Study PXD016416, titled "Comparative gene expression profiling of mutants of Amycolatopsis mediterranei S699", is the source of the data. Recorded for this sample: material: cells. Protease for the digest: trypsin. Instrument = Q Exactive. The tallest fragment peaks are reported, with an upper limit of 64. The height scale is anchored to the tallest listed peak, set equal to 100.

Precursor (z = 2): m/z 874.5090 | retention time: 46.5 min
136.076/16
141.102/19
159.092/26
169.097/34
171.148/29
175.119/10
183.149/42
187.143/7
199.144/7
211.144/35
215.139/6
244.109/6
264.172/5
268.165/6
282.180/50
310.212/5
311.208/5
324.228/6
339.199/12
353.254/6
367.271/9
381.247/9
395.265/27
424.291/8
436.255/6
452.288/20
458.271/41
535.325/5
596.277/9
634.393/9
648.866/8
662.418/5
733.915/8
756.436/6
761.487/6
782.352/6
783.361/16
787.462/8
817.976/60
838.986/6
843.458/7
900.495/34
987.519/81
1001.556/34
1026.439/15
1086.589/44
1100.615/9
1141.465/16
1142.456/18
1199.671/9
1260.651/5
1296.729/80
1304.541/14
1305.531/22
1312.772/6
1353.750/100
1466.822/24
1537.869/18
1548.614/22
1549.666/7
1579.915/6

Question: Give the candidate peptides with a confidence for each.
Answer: APILGPIVSGSGQIPVSR (secure)

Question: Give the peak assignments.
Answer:
- y1+, 175.12
- y4+, 458.27
- y7+, 756.44
- y9+, 900.50
- y10+, 987.52
- y11+, 1086.59
- y12+, 1199.67
- y13+, 1296.73
- y13++, 648.87
- y14+, 1353.75
- y15+, 1466.82
- y15++, 733.92
- y16+, 1579.92
- y17++, 838.99
- b2+, 169.10
- b3+, 282.18
- b4+, 395.27
- b5+, 452.29
- b7+, 662.42
- b8+, 761.49
- b3-H2O+, 264.17
- a2+, 141.10
- a4+, 367.27
- a5+, 424.29
- PI-CO internal, 183.15
- PI internal, 211.14
- LGP internal, 268.17
- PIV internal, 310.21
- PIL internal, 324.23
- QIP internal, 339.20
- PILG internal, 381.25